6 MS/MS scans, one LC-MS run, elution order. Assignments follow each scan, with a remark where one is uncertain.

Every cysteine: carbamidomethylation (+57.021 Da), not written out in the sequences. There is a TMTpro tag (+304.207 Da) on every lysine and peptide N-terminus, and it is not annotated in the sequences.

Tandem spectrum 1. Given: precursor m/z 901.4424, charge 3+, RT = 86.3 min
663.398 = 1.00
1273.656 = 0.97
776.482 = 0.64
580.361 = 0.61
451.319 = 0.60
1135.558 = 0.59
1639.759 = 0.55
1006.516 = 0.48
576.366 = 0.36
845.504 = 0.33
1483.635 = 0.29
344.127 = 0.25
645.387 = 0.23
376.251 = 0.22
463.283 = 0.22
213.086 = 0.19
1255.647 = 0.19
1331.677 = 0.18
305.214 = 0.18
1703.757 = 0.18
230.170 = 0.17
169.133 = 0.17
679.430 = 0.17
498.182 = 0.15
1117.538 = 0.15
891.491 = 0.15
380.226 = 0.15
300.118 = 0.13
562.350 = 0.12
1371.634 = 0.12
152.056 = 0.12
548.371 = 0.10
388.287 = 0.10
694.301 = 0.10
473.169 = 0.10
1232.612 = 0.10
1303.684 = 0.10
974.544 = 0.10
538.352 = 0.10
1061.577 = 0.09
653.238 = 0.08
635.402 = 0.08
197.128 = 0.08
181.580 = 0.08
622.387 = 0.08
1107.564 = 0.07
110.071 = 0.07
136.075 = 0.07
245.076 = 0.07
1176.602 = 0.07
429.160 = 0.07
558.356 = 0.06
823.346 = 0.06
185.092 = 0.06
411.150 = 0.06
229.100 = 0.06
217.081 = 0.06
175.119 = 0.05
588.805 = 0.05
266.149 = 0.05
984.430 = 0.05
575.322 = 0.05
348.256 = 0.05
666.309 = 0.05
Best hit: ASLSPMDEPVPDSES[Phospho]PVEK
Posterior probability: 0.95
Could also be: none close
Mods: phosphorylation on S15 | Intensity explained: 76% | Taxon: Mus musculus
Explained peaks:
663.398 = 1.00 = b4
1273.656 = 0.97 = y9-H3PO4
776.482 = 0.64 = y4
580.361 = 0.61 = y2
451.319 = 0.60 = y1
1135.558 = 0.59 = b8
1639.759 = 0.55 = ?
1006.516 = 0.48 = b7
576.366 = 0.36 = b3
845.504 = 0.33 = y5-H3PO4
1483.635 = 0.29 = ?
344.127 = 0.25 = internal-PMD
645.387 = 0.23 = b4-H2O
376.251 = 0.22 = b1
463.283 = 0.22 = b2
213.086 = 0.19 = internal-PD
1255.647 = 0.19 = ?
1331.677 = 0.18 = b10
305.214 = 0.18 = intact tag
1703.757 = 0.18 = ?
230.170 = 0.17 = ?
169.133 = 0.17 = internal-PV-CO
679.430 = 0.17 = y3
498.182 = 0.15 = ?
1117.538 = 0.15 = ?
891.491 = 0.15 = b6
380.226 = 0.15 = ?
300.118 = 0.13 = internal-PDS
562.350 = 0.12 = y2-H2O
1371.634 = 0.12 = y9
152.056 = 0.12 = ?
548.371 = 0.10 = a3
388.287 = 0.10 = ?
694.301 = 0.10 = ?
473.169 = 0.10 = internal-PMDE
1232.612 = 0.10 = b9
1303.684 = 0.10 = a10
974.544 = 0.10 = y6-H3PO4
538.352 = 0.10 = ?
1061.577 = 0.09 = y7-H3PO4
653.238 = 0.08 = ?
635.402 = 0.08 = a4
197.128 = 0.08 = internal-PV
181.580 = 0.08 = ?
622.387 = 0.08 = ?
1107.564 = 0.07 = a8
110.071 = 0.07 = ?
136.075 = 0.07 = ?
245.076 = 0.07 = internal-DE
1176.602 = 0.07 = y8-H3PO4
429.160 = 0.07 = internal-PDSE
558.356 = 0.06 = b3-H2O
823.346 = 0.06 = ?
185.092 = 0.06 = internal-SP
411.150 = 0.06 = ?
229.100 = 0.06 = internal-PM
217.081 = 0.06 = internal-SE
175.119 = 0.05 = ?
588.805 = 0.05 = y8-H3PO4++
266.149 = 0.05 = ?
984.430 = 0.05 = ?
575.322 = 0.05 = ?
348.256 = 0.05 = a1
666.309 = 0.05 = ?

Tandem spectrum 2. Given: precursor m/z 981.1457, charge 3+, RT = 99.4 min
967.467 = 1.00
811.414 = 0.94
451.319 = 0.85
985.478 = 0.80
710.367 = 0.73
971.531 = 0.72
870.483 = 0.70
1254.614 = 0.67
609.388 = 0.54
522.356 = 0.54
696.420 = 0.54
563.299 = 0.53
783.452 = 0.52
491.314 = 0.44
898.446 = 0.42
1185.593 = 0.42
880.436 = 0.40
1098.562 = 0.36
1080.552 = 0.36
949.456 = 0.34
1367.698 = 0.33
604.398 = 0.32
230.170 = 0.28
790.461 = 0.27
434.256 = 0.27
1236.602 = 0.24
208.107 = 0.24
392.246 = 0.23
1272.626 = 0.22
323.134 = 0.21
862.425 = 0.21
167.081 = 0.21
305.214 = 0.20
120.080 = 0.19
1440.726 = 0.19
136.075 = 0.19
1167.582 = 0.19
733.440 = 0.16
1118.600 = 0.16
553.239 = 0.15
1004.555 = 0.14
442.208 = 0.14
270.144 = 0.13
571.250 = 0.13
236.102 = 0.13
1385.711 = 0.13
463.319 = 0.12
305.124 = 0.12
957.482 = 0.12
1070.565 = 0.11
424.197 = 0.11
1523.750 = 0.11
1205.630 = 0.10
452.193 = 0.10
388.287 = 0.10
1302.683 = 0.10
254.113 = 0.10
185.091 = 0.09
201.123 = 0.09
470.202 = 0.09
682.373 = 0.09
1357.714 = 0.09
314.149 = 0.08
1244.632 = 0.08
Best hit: EEFTSSLSSLSS[Phospho]PSFTSSSSAK
Posterior probability: 0.90
Could also be: EEFTSSLSSLS[Phospho]SPSFTSSSSAK [0.10]
These differ only in where the modification sits.
Mods: phosphorylation on S12 | Intensity explained: 70% | Taxon: Mus musculus
Explained peaks, taking the likeliest candidate:
967.467 = 1.00 = b6-H2O
811.414 = 0.94 = b4
451.319 = 0.85 = y1
985.478 = 0.80 = b6
710.367 = 0.73 = b3
971.531 = 0.72 = y7
870.483 = 0.70 = y6
1254.614 = 0.67 = ?
609.388 = 0.54 = y3
522.356 = 0.54 = y2
696.420 = 0.54 = y4
563.299 = 0.53 = b2
783.452 = 0.52 = y5
491.314 = 0.44 = ?
898.446 = 0.42 = b5
1185.593 = 0.42 = b8
880.436 = 0.40 = b5-H2O
1098.562 = 0.36 = b7
1080.552 = 0.36 = b7-H2O
949.456 = 0.34 = ?
1367.698 = 0.33 = b10-H2O
604.398 = 0.32 = ?
230.170 = 0.28 = ?
790.461 = 0.27 = ?
434.256 = 0.27 = b1
1236.602 = 0.24 = ?
208.107 = 0.24 = ?
392.246 = 0.23 = ?
1272.626 = 0.22 = b9
323.134 = 0.21 = ?
862.425 = 0.21 = ?
167.081 = 0.21 = internal-PS-H2O
305.214 = 0.20 = intact tag
120.080 = 0.19 = F immonium
1440.726 = 0.19 = ?
136.075 = 0.19 = ?
1167.582 = 0.19 = b8-H2O
733.440 = 0.16 = ?
1118.600 = 0.16 = y8
553.239 = 0.15 = ?
1004.555 = 0.14 = ?
442.208 = 0.14 = ?
270.144 = 0.13 = ?
571.250 = 0.13 = ?
236.102 = 0.13 = ?
1385.711 = 0.13 = b10
463.319 = 0.12 = ?
305.124 = 0.12 = ?
957.482 = 0.12 = a6
1070.565 = 0.11 = a7
424.197 = 0.11 = ?
1523.750 = 0.11 = ?
1205.630 = 0.10 = y9
452.193 = 0.10 = ?
388.287 = 0.10 = ?
1302.683 = 0.10 = y10
254.113 = 0.10 = ?
185.091 = 0.09 = internal-PS
201.123 = 0.09 = internal-SL
470.202 = 0.09 = ?
682.373 = 0.09 = a3
1357.714 = 0.09 = a10
314.149 = 0.08 = ?
1244.632 = 0.08 = a9

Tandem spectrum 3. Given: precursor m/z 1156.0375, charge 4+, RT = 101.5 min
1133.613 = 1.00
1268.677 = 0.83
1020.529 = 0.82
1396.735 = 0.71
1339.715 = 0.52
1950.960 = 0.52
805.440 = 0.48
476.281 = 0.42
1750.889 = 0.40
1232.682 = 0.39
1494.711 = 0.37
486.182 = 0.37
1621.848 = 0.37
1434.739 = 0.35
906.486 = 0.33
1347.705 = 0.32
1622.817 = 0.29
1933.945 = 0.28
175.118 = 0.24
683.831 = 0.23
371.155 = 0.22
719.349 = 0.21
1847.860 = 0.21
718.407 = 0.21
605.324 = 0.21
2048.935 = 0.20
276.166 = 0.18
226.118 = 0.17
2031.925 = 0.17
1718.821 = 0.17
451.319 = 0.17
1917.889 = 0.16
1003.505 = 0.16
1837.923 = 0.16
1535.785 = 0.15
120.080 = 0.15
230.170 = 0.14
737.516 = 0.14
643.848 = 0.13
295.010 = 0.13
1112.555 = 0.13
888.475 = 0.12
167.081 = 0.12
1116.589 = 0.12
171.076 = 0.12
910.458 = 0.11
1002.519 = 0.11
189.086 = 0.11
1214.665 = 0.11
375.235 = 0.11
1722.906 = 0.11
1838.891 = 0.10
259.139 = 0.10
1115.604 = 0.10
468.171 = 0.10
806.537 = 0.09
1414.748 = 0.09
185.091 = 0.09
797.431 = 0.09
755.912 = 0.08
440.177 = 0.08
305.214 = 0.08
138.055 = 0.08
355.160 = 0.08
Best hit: KSMS[Phospho]EDAGPQESNPSADDFTSESTSDVLNTSLETVTR
Posterior probability: 0.55
Could also be: KS[Phospho]MSEDAGPQESNPSADDFTSESTSDVLNTSLETVTR [0.45]
These differ only in where the modification sits.
Taxon: Mus musculus
Explained peaks, taking the likeliest candidate:
1133.613 = 1.00 = y10
1268.677 = 0.83 = b6-H3PO4
1020.529 = 0.82 = y9
1396.735 = 0.71 = b8-H3PO4
1339.715 = 0.52 = b7-H3PO4
1950.960 = 0.52 = ?
805.440 = 0.48 = y7
476.281 = 0.42 = y4
1750.889 = 0.40 = b11-H3PO4
1232.682 = 0.39 = y11
1494.711 = 0.37 = b8
486.182 = 0.37 = internal-PSADD
1621.848 = 0.37 = b10-H3PO4
1434.739 = 0.35 = y13
906.486 = 0.33 = y8
1347.705 = 0.32 = y12
1622.817 = 0.29 = y15
1933.945 = 0.28 = ?
175.118 = 0.24 = y1
683.831 = 0.23 = b6++
371.155 = 0.22 = internal-PSAD
719.349 = 0.21 = b7++
1847.860 = 0.21 = ?
718.407 = 0.21 = y6
605.324 = 0.21 = y5
2048.935 = 0.20 = ?
276.166 = 0.18 = y2
226.118 = 0.17 = internal-PQ
2031.925 = 0.17 = b13-H2O
1718.821 = 0.17 = ?
451.319 = 0.17 = ?
1917.889 = 0.16 = b12-H2O
1003.505 = 0.16 = y9-NH3
1837.923 = 0.16 = b12-H3PO4
1535.785 = 0.15 = y14
120.080 = 0.15 = F immonium
230.170 = 0.14 = ?
737.516 = 0.14 = b1
643.848 = 0.13 = ?
295.010 = 0.13 = ?
1112.555 = 0.13 = ?
888.475 = 0.12 = y8-H2O
167.081 = 0.12 = internal-PS-H2O
1116.589 = 0.12 = y10-NH3
171.076 = 0.12 = internal-TS-H2O
910.458 = 0.11 = ?
1002.519 = 0.11 = y9-H2O
189.086 = 0.11 = internal-TS
1214.665 = 0.11 = y11-H2O
375.235 = 0.11 = y3
1722.906 = 0.11 = ?
1838.891 = 0.10 = y17
259.139 = 0.10 = y2-NH3
1115.604 = 0.10 = y10-H2O
468.171 = 0.10 = ?
806.537 = 0.09 = b2-H2O
1414.748 = 0.09 = ?
185.091 = 0.09 = internal-PS
797.431 = 0.09 = ?
755.912 = 0.08 = ?
440.177 = 0.08 = ?
305.214 = 0.08 = intact tag
138.055 = 0.08 = ?
355.160 = 0.08 = internal-PQE

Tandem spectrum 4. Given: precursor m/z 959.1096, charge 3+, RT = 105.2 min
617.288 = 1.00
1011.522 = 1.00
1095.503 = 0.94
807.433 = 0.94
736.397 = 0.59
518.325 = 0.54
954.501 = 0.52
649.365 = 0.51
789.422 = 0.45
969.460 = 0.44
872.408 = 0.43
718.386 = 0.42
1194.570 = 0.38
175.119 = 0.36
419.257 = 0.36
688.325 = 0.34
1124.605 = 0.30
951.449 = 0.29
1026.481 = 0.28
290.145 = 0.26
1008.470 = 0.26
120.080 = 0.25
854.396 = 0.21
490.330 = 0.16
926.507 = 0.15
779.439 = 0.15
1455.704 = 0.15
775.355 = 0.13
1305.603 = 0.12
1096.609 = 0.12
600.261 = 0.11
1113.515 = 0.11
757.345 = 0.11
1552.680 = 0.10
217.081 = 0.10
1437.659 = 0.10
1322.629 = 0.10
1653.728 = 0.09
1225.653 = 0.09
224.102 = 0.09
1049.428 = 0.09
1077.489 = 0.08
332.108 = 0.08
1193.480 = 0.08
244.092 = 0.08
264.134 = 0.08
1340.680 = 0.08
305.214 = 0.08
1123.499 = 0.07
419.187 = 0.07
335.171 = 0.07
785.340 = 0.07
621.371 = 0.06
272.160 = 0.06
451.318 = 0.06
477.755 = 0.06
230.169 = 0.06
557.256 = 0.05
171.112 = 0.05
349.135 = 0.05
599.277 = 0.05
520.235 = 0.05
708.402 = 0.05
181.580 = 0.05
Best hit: NVMSAFGLTDDQVS[Phospho]GPPSAPTEDR
Posterior probability: 0.99
Could also be: none close
Mods: phosphorylation on S14 | Intensity explained: 92% | Taxon: Mus musculus
Explained peaks:
617.288 = 1.00 = y5
1011.522 = 1.00 = b7
1095.503 = 0.94 = y11-H3PO4
807.433 = 0.94 = b5
736.397 = 0.59 = b4
518.325 = 0.54 = b2
954.501 = 0.52 = b6
649.365 = 0.51 = b3
789.422 = 0.45 = b5-H2O
969.460 = 0.44 = y9
872.408 = 0.43 = y8
718.386 = 0.42 = b4-H2O
1194.570 = 0.38 = y12-H3PO4
175.119 = 0.36 = y1
419.257 = 0.36 = b1
688.325 = 0.34 = y6
1124.605 = 0.30 = b8
951.449 = 0.29 = y9-H2O
1026.481 = 0.28 = y10
290.145 = 0.26 = y2
1008.470 = 0.26 = y10-H2O
120.080 = 0.25 = F immonium
854.396 = 0.21 = y8-H2O
490.330 = 0.16 = a2
926.507 = 0.15 = a6
779.439 = 0.15 = a5
1455.704 = 0.15 = b11
775.355 = 0.13 = y7
1305.603 = 0.12 = ?
1096.609 = 0.12 = a8
600.261 = 0.11 = y5-NH3
1113.515 = 0.11 = ?
757.345 = 0.11 = y7-H2O
1552.680 = 0.10 = y15-H3PO4
217.081 = 0.10 = internal-TD
1437.659 = 0.10 = y14-H3PO4
1322.629 = 0.10 = y13-H3PO4
1653.728 = 0.09 = y16-H3PO4
1225.653 = 0.09 = b9
224.102 = 0.09 = ?
1049.428 = 0.09 = ?
1077.489 = 0.08 = ?
332.108 = 0.08 = internal-TDD
1193.480 = 0.08 = y11
244.092 = 0.08 = internal-DQ
264.134 = 0.08 = ?
1340.680 = 0.08 = b10
305.214 = 0.08 = intact tag
1123.499 = 0.07 = ?
419.187 = 0.07 = y3
335.171 = 0.07 = ?
785.340 = 0.07 = ?
621.371 = 0.06 = a3
272.160 = 0.06 = internal-GLT
451.318 = 0.06 = ?
477.755 = 0.06 = ?
230.169 = 0.06 = ?
557.256 = 0.05 = ?
171.112 = 0.05 = internal-GL
349.135 = 0.05 = ?
599.277 = 0.05 = y5-H2O
520.235 = 0.05 = y4
708.402 = 0.05 = a4
181.580 = 0.05 = ?

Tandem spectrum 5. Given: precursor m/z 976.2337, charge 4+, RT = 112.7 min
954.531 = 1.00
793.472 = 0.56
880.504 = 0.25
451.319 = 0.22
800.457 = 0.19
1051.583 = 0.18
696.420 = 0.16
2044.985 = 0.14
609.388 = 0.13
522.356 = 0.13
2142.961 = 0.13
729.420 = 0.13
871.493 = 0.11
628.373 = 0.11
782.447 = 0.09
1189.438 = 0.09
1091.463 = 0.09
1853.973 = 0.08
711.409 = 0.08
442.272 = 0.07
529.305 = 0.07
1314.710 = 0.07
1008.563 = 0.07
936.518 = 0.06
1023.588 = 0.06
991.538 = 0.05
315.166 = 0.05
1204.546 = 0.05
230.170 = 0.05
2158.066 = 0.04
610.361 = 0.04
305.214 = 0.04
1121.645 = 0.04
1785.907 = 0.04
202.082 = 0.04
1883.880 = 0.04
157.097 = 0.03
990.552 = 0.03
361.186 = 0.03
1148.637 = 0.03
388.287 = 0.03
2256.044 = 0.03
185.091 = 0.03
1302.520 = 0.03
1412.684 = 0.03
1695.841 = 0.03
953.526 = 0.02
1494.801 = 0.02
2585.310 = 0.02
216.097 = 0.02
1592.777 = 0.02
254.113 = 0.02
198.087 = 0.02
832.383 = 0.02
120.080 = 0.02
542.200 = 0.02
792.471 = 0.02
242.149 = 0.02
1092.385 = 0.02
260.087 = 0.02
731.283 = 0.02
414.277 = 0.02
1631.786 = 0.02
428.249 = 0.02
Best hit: HSVTAAT[Phospho]PPPS[Phospho]PTSGESGDLLSNLLQSPSSAK
Posterior probability: 0.70
Could also be: HSVTAAT[Phospho]PPPSPTS[Phospho]GESGDLLSNLLQSPSSAK [0.10]; HSVTAAT[Phospho]PPPSPT[Phospho]SGESGDLLSNLLQSPSSAK [0.05]
These differ only in where the modification sits.
Taxon: Mus musculus
Explained peaks, taking the likeliest candidate:
954.531 = 1.00 = b7-H3PO4
793.472 = 0.56 = y5
880.504 = 0.25 = y6
451.319 = 0.22 = y1
800.457 = 0.19 = b5
1051.583 = 0.18 = b8-H3PO4
696.420 = 0.16 = y4
2044.985 = 0.14 = ?
609.388 = 0.13 = y3
522.356 = 0.13 = y2
2142.961 = 0.13 = b19-H3PO4
729.420 = 0.13 = b4
871.493 = 0.11 = b6
628.373 = 0.11 = b3
782.447 = 0.09 = b5-H2O
1189.438 = 0.09 = ?
1091.463 = 0.09 = ?
1853.973 = 0.08 = ?
711.409 = 0.08 = b4-H2O
442.272 = 0.07 = b1
529.305 = 0.07 = b2
1314.710 = 0.07 = ?
1008.563 = 0.07 = y7
936.518 = 0.06 = ?
1023.588 = 0.06 = ?
991.538 = 0.05 = y7-NH3
315.166 = 0.05 = internal-LSN
1204.546 = 0.05 = ?
230.170 = 0.05 = ?
2158.066 = 0.04 = ?
610.361 = 0.04 = b3-H2O
305.214 = 0.04 = intact tag
1121.645 = 0.04 = y8
1785.907 = 0.04 = ?
202.082 = 0.04 = internal-SN
1883.880 = 0.04 = b16-H3PO4
157.097 = 0.03 = internal-SP-CO
990.552 = 0.03 = y7-H2O
361.186 = 0.03 = ?
1148.637 = 0.03 = b9-H3PO4
388.287 = 0.03 = ?
2256.044 = 0.03 = b20-H3PO4
185.091 = 0.03 = internal-SP
1302.520 = 0.03 = ?
1412.684 = 0.03 = b11-H3PO4
1695.841 = 0.03 = ?
953.526 = 0.02 = ?
1494.801 = 0.02 = ?
2585.310 = 0.02 = ?
216.097 = 0.02 = internal-QS
1592.777 = 0.02 = ?
254.113 = 0.02 = ?
198.087 = 0.02 = internal-QS-H2O
832.383 = 0.02 = ?
120.080 = 0.02 = ?
542.200 = 0.02 = ?
792.471 = 0.02 = ?
242.149 = 0.02 = internal-LQ
1092.385 = 0.02 = ?
260.087 = 0.02 = internal-SGD
731.283 = 0.02 = ?
414.277 = 0.02 = a1
1631.786 = 0.02 = ?
428.249 = 0.02 = internal-LLSN

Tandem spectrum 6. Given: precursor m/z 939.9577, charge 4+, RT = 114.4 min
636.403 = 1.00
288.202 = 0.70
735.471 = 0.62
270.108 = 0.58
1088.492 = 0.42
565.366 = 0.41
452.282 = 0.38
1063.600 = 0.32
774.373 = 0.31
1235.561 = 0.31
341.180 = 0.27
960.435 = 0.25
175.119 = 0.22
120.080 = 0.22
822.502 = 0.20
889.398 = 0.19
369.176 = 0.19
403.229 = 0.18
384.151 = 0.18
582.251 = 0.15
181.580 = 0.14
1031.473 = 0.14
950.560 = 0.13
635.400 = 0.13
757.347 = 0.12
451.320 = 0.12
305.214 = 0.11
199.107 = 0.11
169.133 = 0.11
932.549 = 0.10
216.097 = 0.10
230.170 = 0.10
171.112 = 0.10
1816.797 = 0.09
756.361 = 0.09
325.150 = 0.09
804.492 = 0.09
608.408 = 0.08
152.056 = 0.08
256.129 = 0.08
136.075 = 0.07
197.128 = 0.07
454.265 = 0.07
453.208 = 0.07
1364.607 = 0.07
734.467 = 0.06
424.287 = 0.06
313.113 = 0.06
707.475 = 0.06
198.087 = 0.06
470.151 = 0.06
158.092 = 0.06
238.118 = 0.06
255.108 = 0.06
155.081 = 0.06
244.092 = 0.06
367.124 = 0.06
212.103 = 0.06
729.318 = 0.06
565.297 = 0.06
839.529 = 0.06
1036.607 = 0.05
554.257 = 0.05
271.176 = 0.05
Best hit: FLAVSQNPGDVLT[Phospho]PVPTGSQEFGAADQQDDLR
Posterior probability: 0.55
Could also be: FLAVSQNPGDVLTPVPTGS[Phospho]QEFGAADQQDDLR [0.25]; FLAVSQNPGDVLTPVPT[Phospho]GSQEFGAADQQDDLR [0.15]
These differ only in where the modification sits.
Taxon: Mus musculus
Explained peaks, taking the likeliest candidate:
636.403 = 1.00 = b3
288.202 = 0.70 = y2
735.471 = 0.62 = b4
270.108 = 0.58 = internal-PGD
1088.492 = 0.42 = y10
565.366 = 0.41 = b2
452.282 = 0.38 = b1
1063.600 = 0.32 = ?
774.373 = 0.31 = y6
1235.561 = 0.31 = y11
341.180 = 0.27 = ?
960.435 = 0.25 = y8
175.119 = 0.22 = y1
120.080 = 0.22 = F immonium
822.502 = 0.20 = b5
889.398 = 0.19 = y7
369.176 = 0.19 = internal-PGDV
403.229 = 0.18 = y3
384.151 = 0.18 = internal-NPGD
582.251 = 0.15 = ?
181.580 = 0.14 = ?
1031.473 = 0.14 = y9
950.560 = 0.13 = b6
635.400 = 0.13 = ?
757.347 = 0.12 = y6-NH3
451.320 = 0.12 = ?
305.214 = 0.11 = intact tag
199.107 = 0.11 = internal-PT
169.133 = 0.11 = internal-PV-CO
932.549 = 0.10 = b6-H2O
216.097 = 0.10 = internal-SQ
230.170 = 0.10 = ?
171.112 = 0.10 = internal-AV
1816.797 = 0.09 = y17-H2O
756.361 = 0.09 = y6-H2O
325.150 = 0.09 = ?
804.492 = 0.09 = b5-H2O
608.408 = 0.08 = a3
152.056 = 0.08 = ?
256.129 = 0.08 = internal-PTG
136.075 = 0.07 = ?
197.128 = 0.07 = internal-PV
454.265 = 0.07 = ?
453.208 = 0.07 = ?
1364.607 = 0.07 = y12
734.467 = 0.06 = ?
424.287 = 0.06 = a1
313.113 = 0.06 = ?
707.475 = 0.06 = a4
198.087 = 0.06 = internal-SQ-H2O
470.151 = 0.06 = ?
158.092 = 0.06 = y1-NH3
238.118 = 0.06 = internal-PTG-H2O
255.108 = 0.06 = ?
155.081 = 0.06 = internal-PG
244.092 = 0.06 = internal-DQ
367.124 = 0.06 = ?
212.103 = 0.06 = internal-NP
729.318 = 0.06 = ?
565.297 = 0.06 = ?
839.529 = 0.06 = ?
1036.607 = 0.05 = ?
554.257 = 0.05 = ?
271.176 = 0.05 = y2-NH3

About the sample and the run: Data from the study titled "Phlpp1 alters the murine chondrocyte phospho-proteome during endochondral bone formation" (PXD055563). Biological source: Mus musculus. Experimental condition: material: chondrocytes; extract: phosphopeptide enriched (Fe-NTA); fraction: 01. Enzyme: trypsin. Spectra were acquired on Orbitrap Fusion Lumos.